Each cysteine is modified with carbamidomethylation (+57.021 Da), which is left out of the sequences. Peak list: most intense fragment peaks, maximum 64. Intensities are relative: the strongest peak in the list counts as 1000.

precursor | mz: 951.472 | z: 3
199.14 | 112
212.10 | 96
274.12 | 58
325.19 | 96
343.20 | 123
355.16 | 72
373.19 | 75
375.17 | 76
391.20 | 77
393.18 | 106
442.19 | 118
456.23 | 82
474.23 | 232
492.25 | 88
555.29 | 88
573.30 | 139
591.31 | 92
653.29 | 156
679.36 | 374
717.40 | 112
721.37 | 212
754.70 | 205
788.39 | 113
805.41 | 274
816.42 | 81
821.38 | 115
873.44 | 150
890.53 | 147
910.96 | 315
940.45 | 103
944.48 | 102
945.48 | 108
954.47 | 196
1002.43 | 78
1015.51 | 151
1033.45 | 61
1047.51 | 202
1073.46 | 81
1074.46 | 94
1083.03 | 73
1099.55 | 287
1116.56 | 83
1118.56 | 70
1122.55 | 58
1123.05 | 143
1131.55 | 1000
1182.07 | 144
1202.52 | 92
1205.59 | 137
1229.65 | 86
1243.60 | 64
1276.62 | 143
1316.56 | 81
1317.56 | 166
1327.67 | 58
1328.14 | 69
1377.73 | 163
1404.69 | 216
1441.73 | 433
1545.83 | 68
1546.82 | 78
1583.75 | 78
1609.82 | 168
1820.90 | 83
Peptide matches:
- VVGSFTPAGESPNPAPDLTAAGHPIM(+15.99)FR: very strong, 99%
Modified residues: oxidation on M26 | Elemental formula: C127H194N34O39S | Monoisotopic mass: 2851.3963 Da | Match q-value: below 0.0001
Peak annotations: 199.14: b2; 212.10: int(PN); 325.19: b4-H2O; 343.20: b4; 355.16: int(PAGE); 391.20: int(VGSF); 393.18: int(GSFT); 442.19: int(PAGES); 573.30: b6-H2O; 591.31: b6; 679.36: y5; 721.37: y13^2+; 805.41: y15^2+; 816.42: b9; 873.44: y7; 910.96: y17^2+; 944.48: y8; 945.48: y8 isotope; 954.47: y18^2+; 1015.51: y9; 1047.51: y20^2+; 1083.03: y21^2+; 1099.55: y22-CH4SO^2+; 1116.56: y10; 1122.55: y22-H2O^2+; 1123.05: y22-NH3^2+; 1131.55: y22^2+; 1182.07: y23^2+; 1229.65: y11; 1243.60: b13; 1377.73: y13-CH4SO; 1441.73: y13; 1609.82: y15; 1820.90: y17

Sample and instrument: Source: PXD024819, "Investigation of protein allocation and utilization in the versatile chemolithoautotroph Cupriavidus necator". The sample comes from Cupriavidus necator H16. Experimental condition: strain: H16 (DSM 428); genome: GCA_000009285.2; material: whole cells; setting: chemostat steady state; medium: minimal medium, ammonium limitation (fructose carbon source); dilution rate: 0.20 per hour. The proteins were cleaved with trypsin. Acquisition: HCD on Q Exactive HF.